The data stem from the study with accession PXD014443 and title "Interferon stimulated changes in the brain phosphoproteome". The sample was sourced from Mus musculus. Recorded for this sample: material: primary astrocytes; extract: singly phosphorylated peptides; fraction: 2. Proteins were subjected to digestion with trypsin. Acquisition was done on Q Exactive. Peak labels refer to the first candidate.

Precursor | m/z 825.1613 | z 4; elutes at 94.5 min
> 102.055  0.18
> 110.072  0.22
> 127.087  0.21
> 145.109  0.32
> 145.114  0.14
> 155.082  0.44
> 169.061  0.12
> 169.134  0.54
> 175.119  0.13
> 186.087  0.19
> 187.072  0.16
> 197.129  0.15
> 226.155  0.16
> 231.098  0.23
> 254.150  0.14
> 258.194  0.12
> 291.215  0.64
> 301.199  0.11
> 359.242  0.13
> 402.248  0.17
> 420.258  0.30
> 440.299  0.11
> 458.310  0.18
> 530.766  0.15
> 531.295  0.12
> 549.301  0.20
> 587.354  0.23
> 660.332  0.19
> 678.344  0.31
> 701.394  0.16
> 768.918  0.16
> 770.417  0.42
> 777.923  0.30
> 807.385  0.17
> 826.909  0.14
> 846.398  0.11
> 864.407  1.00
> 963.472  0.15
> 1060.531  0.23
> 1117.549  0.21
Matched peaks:
291.215: y1 +K[iTRAQ4plex]
420.258: y2 +E
549.301: y3 +E
678.344: y4 +E
807.385: y5 +E
864.407: y6 +G
963.472: y7 +V
1060.531: y8 +P
530.766: y8 2+
1117.549: y9 +G
258.194: b1 +[iTRAQ4plex]-L
359.242: b2 +T
458.310: b3 +V
587.354: b4 +E
701.394: b5 +N
826.909: b12 2+
402.248: y2-H2O
531.295: y3-H2O
660.332: y4-H2O
846.398: y6-H2O
440.299: b3-H2O
770.417: b6-H3PO4
777.923: b12-H3PO4 2+
127.087: int. GP-CO
155.082: int. GP
169.061: int. EG-H2O
169.134: int. PV-CO
186.087: int. GQ
187.072: int. EG
197.129: int. PV
231.098: int. ET
254.150: int. GPV
102.055: immonium E
145.109: intact tag
Top hit: [iTRAQ4plex]-LTVENS[Phospho]PK[iTRAQ4plex]QETGITEGQGPVGEEEEK[iTRAQ4plex] (95%)
Modifications: an iTRAQ 4-plex tag on the N-terminus, phosphorylation on S6, an iTRAQ 4-plex tag on K8 and an iTRAQ 4-plex tag on K26; Molecular formula: C128[13C]9H226N34[15N]3O54P; Monoisotopic mass: 3296.6026 Da; Error: +4.1 ppm; Bonds covered: 15 of 25; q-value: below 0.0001; Protein match: Density-regulated protein (Denr, Q9CQJ6); Residues: 68-93; Measured neutral mass: 3296.616 Da; Order taken from the database: S6-G12, I13-Q17